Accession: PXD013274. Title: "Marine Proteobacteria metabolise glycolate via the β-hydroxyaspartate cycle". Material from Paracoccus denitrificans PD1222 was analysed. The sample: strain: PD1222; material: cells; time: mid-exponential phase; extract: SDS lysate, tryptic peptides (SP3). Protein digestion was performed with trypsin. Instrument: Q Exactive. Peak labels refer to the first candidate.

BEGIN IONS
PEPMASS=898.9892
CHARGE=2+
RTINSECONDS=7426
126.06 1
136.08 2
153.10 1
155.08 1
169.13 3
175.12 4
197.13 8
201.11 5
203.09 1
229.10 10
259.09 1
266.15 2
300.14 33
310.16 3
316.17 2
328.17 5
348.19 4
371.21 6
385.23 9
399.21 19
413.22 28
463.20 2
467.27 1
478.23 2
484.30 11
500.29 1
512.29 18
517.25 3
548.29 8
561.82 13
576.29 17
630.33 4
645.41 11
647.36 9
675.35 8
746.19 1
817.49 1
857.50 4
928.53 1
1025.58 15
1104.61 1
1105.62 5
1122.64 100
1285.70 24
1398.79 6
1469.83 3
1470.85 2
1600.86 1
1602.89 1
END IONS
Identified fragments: {"y10": 1122.64, "internal PMA": 300.14, "internal PMAL": 413.22, "y11": 1285.70, "b4": 399.21, "b5": 512.29, "internal PMALY": 576.29, "y9": 1025.58, "y10(2+)": 561.82, "a5": 484.30, "y5": 645.41, "internal PM": 229.10, "a6": 647.36, "b2": 197.13, "b6": 675.35, "a4": 371.21, "y12": 1398.79, "y10-17": 1105.62, "internal PM-28": 201.11, "b3": 328.17, "y1": 175.12, "y7": 857.50, "internal ALY": 348.19, "a2": 169.13, "b3-18": 310.16, "y13": 1469.83, "Imm-Y": 136.08, "internal MAL": 316.17, "internal PPA": 266.15, "internal PPAPD": 478.23, "y8": 928.53, "internal MA": 203.09, "y14": 1600.86}
Suggested sequence: VPMALYPPAPDLLLMR
Confidence: highly likely, 90%
Formula: C84H137N19O20S2
Calculated mass: 1795.9729 Da
Share of listed intensity explained: 91%
Backbone bonds with an ion: 10 of 15
Observed mass: 1795.964 Da
Stretches of unproven order: V1-P2, P10-D11, L12-M15